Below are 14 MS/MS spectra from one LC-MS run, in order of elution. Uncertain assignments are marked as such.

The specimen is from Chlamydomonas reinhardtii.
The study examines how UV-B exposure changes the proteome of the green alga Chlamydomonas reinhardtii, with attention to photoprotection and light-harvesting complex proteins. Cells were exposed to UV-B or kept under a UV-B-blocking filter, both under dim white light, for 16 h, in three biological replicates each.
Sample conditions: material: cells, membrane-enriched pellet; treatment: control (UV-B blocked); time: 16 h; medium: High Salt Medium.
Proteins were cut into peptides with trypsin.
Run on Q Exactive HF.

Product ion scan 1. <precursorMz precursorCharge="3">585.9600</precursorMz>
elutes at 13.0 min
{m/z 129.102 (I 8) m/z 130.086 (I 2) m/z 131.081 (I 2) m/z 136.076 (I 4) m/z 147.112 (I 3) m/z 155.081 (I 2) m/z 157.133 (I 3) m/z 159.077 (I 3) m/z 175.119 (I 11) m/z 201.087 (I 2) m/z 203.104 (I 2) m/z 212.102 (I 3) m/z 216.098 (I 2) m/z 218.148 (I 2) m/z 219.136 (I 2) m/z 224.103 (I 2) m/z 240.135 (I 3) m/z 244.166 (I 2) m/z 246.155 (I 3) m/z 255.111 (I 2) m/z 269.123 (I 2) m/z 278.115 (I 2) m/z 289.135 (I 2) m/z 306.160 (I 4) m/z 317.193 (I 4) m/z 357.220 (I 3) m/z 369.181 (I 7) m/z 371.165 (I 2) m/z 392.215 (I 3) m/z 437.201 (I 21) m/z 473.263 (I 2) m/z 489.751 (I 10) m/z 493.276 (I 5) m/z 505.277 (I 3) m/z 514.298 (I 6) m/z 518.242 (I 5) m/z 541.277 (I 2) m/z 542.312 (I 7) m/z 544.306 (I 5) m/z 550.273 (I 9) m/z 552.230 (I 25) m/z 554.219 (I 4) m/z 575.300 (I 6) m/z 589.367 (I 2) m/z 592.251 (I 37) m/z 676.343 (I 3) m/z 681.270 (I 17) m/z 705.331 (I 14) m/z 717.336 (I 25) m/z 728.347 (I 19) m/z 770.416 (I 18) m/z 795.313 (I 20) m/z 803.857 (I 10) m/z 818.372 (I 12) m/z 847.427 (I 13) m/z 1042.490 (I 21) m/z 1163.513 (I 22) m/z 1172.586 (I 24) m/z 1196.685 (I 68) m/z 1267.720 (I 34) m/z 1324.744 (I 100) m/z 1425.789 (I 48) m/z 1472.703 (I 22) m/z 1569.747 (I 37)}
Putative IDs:
1) ALPPNKNADQLC[Carbamidomethyl]DAAR isolated at M+2	0.95
Calculated monoisotopic mass: 1752.8577 Da
Backbone bonds with an ion: 8 of 15
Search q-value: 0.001
Precursor neutral mass: 1754.858 Da (M+2 peak)
Residues the ladder does not order: A1-L2, P4-N5, K6-Q10, C12-D13
Annotation: [(1569.75, "y14"), (592.25, "y5"), (1472.70, "y13"), (705.33, "y6"), (175.12, "y1"), (493.28, "b5"), (317.19, "y3"), (157.13, "a2"), (246.16, "y2")]

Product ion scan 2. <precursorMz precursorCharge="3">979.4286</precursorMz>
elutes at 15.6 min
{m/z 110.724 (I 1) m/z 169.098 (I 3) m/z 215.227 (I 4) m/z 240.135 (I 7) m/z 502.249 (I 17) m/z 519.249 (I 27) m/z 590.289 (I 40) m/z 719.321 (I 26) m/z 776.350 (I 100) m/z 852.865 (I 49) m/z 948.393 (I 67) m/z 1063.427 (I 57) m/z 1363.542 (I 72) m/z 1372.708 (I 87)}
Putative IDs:
1) VDVSTVQDSETAPAATGNEDGDGEAGGTER isolated at M+1	0.90
Calculated monoisotopic mass: 2934.2599 Da
Backbone bonds with an ion: 8 of 29
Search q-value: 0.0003
Precursor neutral mass: 2935.264 Da (M+1 peak)
Residues the ladder does not order: V1-T5, V6-T16, G17-E19, G21-D22, G26-R30
Annotation: [(776.35, "y8"), (1363.54, "y14"), (948.39, "y10"), (1063.43, "y11"), (590.29, "y6"), (519.25, "y5"), (719.32, "y7"), (502.25, "b5"), (240.14, "int APA"), (169.10, "int AP")]

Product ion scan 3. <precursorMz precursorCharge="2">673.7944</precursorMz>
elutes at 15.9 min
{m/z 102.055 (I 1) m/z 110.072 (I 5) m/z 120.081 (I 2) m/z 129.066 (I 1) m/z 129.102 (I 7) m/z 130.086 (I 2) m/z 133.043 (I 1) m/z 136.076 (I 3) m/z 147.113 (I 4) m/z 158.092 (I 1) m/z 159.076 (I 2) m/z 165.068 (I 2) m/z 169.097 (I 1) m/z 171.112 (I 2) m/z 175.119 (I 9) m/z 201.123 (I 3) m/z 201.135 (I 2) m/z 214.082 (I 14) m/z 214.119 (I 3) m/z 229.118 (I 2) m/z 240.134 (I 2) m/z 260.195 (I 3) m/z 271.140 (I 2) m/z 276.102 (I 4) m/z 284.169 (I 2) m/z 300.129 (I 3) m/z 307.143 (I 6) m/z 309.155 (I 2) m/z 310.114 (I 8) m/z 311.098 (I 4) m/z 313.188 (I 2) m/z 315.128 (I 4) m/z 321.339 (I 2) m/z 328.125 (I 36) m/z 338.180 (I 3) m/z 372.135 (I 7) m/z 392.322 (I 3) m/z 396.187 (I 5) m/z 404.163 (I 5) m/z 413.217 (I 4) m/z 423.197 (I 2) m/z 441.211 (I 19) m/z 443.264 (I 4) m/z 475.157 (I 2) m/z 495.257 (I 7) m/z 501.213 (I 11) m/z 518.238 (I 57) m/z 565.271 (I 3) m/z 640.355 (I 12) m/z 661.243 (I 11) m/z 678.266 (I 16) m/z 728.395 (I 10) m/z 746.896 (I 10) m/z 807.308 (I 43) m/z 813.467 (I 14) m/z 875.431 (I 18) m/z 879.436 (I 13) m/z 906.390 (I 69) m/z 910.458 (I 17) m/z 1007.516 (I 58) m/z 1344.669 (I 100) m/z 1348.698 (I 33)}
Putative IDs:
1) [Formyl]-GQNLVEC[Carbamidomethyl]PNC[Carbamidomethyl]K	0.85
Calculated monoisotopic mass: 1345.5755 Da
Backbone bonds with an ion: 8 of 10
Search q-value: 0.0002
Precursor neutral mass: 1345.574 Da
Residues the ladder does not order: G1-Q2, P8-N9
Annotation: [(906.39, "y7"), (518.24, "y4"), (807.31, "y6"), (328.13, "b3"), (441.21, "b4"), (678.27, "y5"), (214.08, "b2"), (661.24, "y5-NH3"), (501.21, "y4-NH3"), (310.11, "b3-H2O"), (129.10, "y1-H2O"), (372.14, "int C[Carbamidomethyl]PN"), (307.14, "y2"), (404.16, "y6++"), (413.22, "a4"), (311.10, "b3-NH3"), (147.11, "y1"), (300.13, "a3"), (201.12, "int VE-CO"), (423.20, "b4-H2O"), (229.12, "int VE"), (130.09, "y1-NH3"), (102.06, "immonium E"), (133.04, "immonium C(cam)")]

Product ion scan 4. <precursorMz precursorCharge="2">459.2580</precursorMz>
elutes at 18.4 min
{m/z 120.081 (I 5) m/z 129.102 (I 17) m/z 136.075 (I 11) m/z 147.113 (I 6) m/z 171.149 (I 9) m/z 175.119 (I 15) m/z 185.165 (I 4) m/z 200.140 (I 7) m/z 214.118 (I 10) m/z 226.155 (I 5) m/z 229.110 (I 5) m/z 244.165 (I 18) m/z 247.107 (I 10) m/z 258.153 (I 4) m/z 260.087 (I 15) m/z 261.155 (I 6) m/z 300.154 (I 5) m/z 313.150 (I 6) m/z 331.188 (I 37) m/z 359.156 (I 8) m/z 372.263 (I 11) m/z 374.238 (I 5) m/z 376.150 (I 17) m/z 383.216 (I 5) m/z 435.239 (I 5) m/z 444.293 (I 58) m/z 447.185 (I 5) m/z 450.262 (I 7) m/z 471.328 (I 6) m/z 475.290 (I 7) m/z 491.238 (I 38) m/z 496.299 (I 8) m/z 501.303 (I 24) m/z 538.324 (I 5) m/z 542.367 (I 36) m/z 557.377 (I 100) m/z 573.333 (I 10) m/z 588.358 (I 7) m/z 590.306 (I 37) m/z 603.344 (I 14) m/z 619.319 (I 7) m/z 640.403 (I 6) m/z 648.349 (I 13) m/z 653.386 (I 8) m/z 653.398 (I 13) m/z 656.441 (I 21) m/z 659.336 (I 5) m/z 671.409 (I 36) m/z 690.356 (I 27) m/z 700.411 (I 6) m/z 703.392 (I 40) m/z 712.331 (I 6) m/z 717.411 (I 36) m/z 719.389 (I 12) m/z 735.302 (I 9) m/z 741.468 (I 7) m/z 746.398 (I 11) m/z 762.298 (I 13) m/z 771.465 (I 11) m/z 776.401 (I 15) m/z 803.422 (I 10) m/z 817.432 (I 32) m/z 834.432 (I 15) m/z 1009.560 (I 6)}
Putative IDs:
1) [Formyl]-FAEAVKPK	0.85
Calculated monoisotopic mass: 916.5018 Da
Backbone bonds with an ion: 6 of 7
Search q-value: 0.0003
Precursor neutral mass: 916.501 Da
Residues the ladder does not order: F1-A2
Annotation: [(542.37, "y5"), (671.41, "y6"), (244.17, "y2"), (129.10, "y1-H2O"), (376.15, "b3"), (653.40, "y6-H2O"), (372.26, "y3"), (247.11, "b2"), (147.11, "y1"), (471.33, "y4"), (447.19, "b4"), (120.08, "immonium F"), (226.16, "y2-H2O")]

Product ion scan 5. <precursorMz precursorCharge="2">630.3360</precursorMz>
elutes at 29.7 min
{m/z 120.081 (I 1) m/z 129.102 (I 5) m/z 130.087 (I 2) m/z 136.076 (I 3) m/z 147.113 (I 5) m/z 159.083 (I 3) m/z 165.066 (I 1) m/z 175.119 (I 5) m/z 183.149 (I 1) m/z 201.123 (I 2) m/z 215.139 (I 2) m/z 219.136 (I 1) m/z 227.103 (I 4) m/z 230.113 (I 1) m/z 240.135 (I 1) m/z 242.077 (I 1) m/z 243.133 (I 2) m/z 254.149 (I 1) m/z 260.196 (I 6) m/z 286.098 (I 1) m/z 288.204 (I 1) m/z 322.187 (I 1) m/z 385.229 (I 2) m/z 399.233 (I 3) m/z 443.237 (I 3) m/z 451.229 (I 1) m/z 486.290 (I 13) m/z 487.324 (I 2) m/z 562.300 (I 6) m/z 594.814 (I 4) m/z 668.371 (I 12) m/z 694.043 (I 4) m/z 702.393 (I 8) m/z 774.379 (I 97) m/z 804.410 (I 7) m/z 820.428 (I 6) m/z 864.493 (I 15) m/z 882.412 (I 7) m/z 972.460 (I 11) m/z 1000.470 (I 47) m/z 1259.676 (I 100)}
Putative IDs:
1) [Formyl]-TIRYPDPEIK	0.80
Precursor neutral mass: 1258.657 Da
Annotation: [(774.38, "b6"), (1000.47, "b8"), (486.29, "y4"), (260.20, "y2"), (562.30, "b4"), (129.10, "y1-H2O"), (147.11, "y1"), (227.10, "int PE"), (136.08, "immonium Y"), (399.23, "b3"), (243.13, "b2"), (215.14, "a2"), (130.09, "y1-NH3")]

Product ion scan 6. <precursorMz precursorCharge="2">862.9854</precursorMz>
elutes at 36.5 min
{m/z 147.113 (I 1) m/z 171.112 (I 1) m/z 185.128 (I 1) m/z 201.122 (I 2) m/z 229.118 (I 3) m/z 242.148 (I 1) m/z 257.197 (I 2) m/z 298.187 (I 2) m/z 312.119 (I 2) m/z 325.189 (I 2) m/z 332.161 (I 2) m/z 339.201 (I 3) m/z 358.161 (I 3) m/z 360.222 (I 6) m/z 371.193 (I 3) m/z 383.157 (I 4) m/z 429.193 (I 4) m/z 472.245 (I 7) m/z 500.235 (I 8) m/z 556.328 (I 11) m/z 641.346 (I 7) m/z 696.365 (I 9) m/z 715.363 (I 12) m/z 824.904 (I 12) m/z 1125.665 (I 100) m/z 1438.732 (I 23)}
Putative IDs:
1) VEEAAVPVAATGGAAVLAK isolated at M+1	0.90
Calculated monoisotopic mass: 1722.9516 Da
Backbone bonds with an ion: 5 of 18
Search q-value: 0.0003
Precursor neutral mass: 1723.956 Da (M+1 peak)
Residues the ladder does not order: V1-E2, P7-A18
Annotation: [(1125.67, "y13"), (500.24, "b5"), (371.19, "int EAAV"), (339.20, "int AAVP"), (229.12, "b2"), (358.16, "b3"), (201.12, "a2"), (242.15, "int AAV"), (171.11, "int AV"), (185.13, "int LA"), (147.11, "y1")]

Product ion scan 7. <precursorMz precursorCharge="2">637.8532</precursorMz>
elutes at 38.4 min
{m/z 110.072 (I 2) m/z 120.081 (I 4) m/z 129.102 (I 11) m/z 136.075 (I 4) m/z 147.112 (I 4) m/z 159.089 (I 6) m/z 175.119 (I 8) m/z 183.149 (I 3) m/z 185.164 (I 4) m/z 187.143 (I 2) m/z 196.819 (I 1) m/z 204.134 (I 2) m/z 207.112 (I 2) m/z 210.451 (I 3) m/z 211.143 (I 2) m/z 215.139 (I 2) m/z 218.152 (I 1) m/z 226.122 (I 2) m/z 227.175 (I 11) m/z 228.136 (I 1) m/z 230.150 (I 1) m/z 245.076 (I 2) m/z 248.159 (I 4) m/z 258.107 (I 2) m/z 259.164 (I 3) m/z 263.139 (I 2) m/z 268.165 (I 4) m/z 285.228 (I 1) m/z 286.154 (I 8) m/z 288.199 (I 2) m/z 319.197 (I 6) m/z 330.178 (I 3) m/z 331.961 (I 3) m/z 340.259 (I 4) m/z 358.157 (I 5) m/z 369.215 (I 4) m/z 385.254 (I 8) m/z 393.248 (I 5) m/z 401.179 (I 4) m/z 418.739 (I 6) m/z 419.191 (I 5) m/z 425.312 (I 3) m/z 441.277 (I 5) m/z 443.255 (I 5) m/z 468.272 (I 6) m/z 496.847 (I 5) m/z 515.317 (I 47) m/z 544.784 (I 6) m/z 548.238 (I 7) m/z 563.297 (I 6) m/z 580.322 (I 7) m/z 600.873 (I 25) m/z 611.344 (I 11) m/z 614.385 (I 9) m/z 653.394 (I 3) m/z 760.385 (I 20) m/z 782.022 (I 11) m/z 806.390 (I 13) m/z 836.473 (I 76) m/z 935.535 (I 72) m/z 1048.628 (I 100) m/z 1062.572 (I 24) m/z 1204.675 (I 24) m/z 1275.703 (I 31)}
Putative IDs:
1) [Formyl]-FKDEIVPVATK	0.85
Calculated monoisotopic mass: 1273.6918 Da
Backbone bonds with an ion: 7 of 10
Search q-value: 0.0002
Precursor neutral mass: 1273.692 Da
Residues the ladder does not order: F1-D3, P7-V8
Annotation: [(515.32, "y5"), (760.39, "b6"), (129.10, "y1-H2O"), (614.39, "y6"), (286.15, "b2-H2O"), (548.24, "b4"), (319.20, "y3"), (419.19, "b3"), (401.18, "b3-H2O"), (147.11, "y1"), (248.16, "y2"), (120.08, "immonium F"), (230.15, "y2-H2O")]

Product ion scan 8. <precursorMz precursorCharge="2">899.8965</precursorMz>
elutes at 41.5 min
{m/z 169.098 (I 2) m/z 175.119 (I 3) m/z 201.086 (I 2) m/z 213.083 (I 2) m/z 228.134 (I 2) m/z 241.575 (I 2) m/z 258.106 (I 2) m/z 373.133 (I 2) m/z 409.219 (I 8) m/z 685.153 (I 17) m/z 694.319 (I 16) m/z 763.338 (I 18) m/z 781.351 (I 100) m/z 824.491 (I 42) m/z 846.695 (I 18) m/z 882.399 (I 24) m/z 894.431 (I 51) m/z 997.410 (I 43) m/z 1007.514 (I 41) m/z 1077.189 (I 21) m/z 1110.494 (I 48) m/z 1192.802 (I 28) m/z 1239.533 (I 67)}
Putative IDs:
1) LGMGEAELDTEQDFSR isolated at M+1	0.90
Calculated monoisotopic mass: 1796.7887 Da
Backbone bonds with an ion: 7 of 15
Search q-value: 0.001
Precursor neutral mass: 1797.778 Da (M+1 peak)
Residues the ladder does not order: L1-A6, E11-D13, F14-S15
Annotation: [(781.35, "y6"), (1239.53, "y10"), (1110.49, "y9"), (997.41, "y8"), (882.40, "y7"), (763.34, "y6-H2O"), (409.22, "y3"), (175.12, "y1"), (258.11, "int EQ"), (201.09, "int EA"), (373.13, "int EQD")]

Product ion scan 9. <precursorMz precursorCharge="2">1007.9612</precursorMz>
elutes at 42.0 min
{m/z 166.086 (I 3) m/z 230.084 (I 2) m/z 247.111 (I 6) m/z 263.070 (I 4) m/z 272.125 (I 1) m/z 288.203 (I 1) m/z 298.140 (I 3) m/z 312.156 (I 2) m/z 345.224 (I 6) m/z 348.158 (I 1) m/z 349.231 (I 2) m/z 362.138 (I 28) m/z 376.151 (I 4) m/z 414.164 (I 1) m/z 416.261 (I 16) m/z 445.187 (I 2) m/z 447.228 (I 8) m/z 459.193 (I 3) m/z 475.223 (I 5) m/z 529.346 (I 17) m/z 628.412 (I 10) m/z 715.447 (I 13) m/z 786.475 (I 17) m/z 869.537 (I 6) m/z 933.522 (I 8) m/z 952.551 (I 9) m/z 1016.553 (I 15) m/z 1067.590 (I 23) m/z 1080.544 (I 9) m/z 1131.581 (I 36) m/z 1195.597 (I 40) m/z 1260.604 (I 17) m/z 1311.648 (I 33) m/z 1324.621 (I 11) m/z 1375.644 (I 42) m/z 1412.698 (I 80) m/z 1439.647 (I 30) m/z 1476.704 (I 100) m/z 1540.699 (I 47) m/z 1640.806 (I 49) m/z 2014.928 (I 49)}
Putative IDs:
1) VM[Oxidation]DITDEDMM[Dioxidation]ASVIAGIR	0.55
2) VM[Oxidation]DITDEDM[Dioxidation]MASVIAGIR	0.35
Precursor neutral mass: 2013.908 Da
Annotation, taking the likeliest candidate: [(1540.70, "y14"), (1439.65, "y13"), (362.14, "b3"), (529.35, "y5"), (416.26, "y4"), (715.45, "y7"), (1324.62, "y12"), (628.41, "y6"), (1080.54, "y10"), (447.23, "a4"), (247.11, "b2"), (345.22, "y3"), (475.22, "b4"), (376.15, "int M[Oxidation]DI"), (298.14, "b3-CH4SO"), (288.20, "y2")]

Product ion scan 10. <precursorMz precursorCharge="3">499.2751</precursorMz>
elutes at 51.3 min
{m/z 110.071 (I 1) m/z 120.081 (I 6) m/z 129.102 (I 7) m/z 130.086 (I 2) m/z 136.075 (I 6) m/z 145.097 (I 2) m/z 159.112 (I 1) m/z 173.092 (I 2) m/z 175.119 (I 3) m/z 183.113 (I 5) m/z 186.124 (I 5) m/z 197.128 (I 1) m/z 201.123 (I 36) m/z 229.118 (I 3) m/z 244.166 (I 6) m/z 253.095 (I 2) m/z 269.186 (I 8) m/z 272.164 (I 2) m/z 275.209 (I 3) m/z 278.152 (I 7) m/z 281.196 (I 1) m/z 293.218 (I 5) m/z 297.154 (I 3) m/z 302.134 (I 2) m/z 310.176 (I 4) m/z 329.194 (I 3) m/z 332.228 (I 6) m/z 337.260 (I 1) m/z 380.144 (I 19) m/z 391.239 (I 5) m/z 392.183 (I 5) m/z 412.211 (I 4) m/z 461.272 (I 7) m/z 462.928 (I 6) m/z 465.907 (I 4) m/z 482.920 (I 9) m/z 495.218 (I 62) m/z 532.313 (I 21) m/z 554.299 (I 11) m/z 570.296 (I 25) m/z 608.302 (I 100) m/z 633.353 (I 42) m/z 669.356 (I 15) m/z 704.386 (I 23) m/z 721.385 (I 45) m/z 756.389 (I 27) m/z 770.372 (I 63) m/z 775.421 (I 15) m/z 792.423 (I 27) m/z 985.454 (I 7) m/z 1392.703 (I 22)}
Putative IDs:
1) [Formyl]-TLHDLLAATAEGKK	0.80
Precursor neutral mass: 1494.803 Da
Annotation: [(608.30, "b5"), (495.22, "b4"), (721.39, "b6"), (633.35, "y6"), (201.12, "int DL-CO"), (792.42, "b7"), (704.39, "y7"), (532.31, "y5"), (775.42, "y8"), (461.27, "y4"), (129.10, "y1-H2O"), (332.23, "y3"), (186.12, "int GK"), (229.12, "int DL"), (275.21, "y2"), (302.13, "int TAE"), (173.09, "int AT"), (130.09, "y1-NH3"), (145.10, "int AT-CO"), (253.10, "int HD"), (110.07, "immonium H")]

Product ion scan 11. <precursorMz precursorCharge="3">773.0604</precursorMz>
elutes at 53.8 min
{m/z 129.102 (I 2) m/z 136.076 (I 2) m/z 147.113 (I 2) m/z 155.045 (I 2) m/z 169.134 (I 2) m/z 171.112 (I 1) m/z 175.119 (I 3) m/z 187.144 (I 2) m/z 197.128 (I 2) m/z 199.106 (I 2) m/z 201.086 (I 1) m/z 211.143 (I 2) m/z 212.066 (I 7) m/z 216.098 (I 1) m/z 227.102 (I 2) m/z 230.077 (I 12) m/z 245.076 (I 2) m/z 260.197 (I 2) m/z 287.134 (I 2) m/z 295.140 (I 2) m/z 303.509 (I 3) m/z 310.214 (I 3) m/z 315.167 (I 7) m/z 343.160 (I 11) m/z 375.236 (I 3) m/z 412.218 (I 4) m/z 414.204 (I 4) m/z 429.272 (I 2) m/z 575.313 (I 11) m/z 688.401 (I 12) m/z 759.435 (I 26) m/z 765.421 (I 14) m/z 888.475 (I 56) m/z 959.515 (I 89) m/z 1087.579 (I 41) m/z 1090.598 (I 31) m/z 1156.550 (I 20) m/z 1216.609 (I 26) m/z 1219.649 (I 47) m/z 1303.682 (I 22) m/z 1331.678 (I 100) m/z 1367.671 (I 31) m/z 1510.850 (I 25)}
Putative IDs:
1) [Formyl]-GSGIANTC[Carbamidomethyl]PVLESGTTNLKELK	0.40
Precursor neutral mass: 2316.159 Da
Annotation: [(1219.65, "y11"), (1090.60, "y10"), (1510.85, "y14-H2O"), (230.08, "b3"), (343.16, "b4"), (212.07, "b3-H2O"), (315.17, "a4"), (310.21, "int PVL"), (260.20, "y2"), (147.11, "y1"), (129.10, "y1-H2O"), (287.13, "int ANT"), (155.05, "b2-H2O")]

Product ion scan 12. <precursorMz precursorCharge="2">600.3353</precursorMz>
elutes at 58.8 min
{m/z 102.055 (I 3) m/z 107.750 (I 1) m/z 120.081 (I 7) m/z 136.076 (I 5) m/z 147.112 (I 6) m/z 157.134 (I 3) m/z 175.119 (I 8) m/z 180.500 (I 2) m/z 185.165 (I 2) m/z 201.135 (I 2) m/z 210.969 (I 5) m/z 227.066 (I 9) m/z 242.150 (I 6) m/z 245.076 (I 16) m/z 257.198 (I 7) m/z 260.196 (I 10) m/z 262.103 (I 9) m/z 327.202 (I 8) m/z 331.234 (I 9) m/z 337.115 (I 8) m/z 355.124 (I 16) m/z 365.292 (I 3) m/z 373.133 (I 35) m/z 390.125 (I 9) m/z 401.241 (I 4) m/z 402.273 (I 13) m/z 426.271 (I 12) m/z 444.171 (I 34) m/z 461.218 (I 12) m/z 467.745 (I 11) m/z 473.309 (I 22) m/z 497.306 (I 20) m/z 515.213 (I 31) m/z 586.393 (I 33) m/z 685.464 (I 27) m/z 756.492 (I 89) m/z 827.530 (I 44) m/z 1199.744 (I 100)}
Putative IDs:
1) [Formyl]-SEQAAVLAAAIK	0.90
Calculated monoisotopic mass: 1198.6558 Da
Backbone bonds with an ion: 10 of 11
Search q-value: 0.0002
Precursor neutral mass: 1198.656 Da
Residues the ladder does not order: S1-E2
Annotation: [(756.49, "y8"), (827.53, "y9"), (373.13, "b3"), (444.17, "b4"), (586.39, "y6"), (515.21, "b5"), (685.46, "y7"), (473.31, "y5"), (245.08, "b2"), (355.12, "b3-H2O"), (402.27, "y4"), (260.20, "y2"), (331.23, "y3"), (227.07, "b2-H2O"), (327.20, "int LAAA"), (147.11, "y1"), (242.15, "int AAV"), (102.06, "immonium E")]

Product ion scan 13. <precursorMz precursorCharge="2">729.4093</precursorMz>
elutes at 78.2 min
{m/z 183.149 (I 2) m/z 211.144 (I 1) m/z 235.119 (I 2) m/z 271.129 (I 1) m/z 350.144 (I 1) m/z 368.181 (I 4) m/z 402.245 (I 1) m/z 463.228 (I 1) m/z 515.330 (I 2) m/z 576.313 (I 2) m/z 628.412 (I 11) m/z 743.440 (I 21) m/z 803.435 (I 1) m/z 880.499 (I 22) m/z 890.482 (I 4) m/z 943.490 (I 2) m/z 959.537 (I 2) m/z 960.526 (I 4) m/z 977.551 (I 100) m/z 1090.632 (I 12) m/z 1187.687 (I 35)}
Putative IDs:
1) [Formyl]-EIPLPHDLLLNR	0.85
Calculated monoisotopic mass: 1456.8038 Da
Backbone bonds with an ion: 8 of 11
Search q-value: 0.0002
Precursor neutral mass: 1456.804 Da
Residues the ladder does not order: E1-I2, L10-R12
Annotation: [(977.55, "y8"), (1187.69, "y10"), (880.50, "y7"), (743.44, "y6"), (1090.63, "y9"), (628.41, "y5"), (960.53, "y8-NH3"), (368.18, "b3"), (515.33, "y4"), (959.54, "y8-H2O"), (235.12, "int PH"), (183.15, "int IP-CO"), (576.31, "int PHDLL"), (943.49, "b8"), (271.13, "b2"), (402.25, "y3"), (350.14, "int PHD"), (463.23, "int LPHD"), (211.14, "int IP")]

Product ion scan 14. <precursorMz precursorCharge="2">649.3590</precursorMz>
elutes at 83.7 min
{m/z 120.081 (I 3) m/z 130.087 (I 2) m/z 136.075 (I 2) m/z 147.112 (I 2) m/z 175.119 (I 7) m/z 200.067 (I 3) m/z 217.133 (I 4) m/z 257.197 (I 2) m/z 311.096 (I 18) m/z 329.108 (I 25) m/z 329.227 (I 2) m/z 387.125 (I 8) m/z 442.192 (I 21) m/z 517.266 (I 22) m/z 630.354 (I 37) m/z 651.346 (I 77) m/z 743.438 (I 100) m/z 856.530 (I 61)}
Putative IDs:
1) [Formyl]-NGELLLLENVR	0.80
Precursor neutral mass: 1296.703 Da
Annotation: [(743.44, "y6"), (856.53, "y7"), (630.35, "y5"), (329.11, "b3"), (517.27, "y4"), (442.19, "b4"), (311.10, "b3-H2O"), (175.12, "y1"), (200.07, "b2")]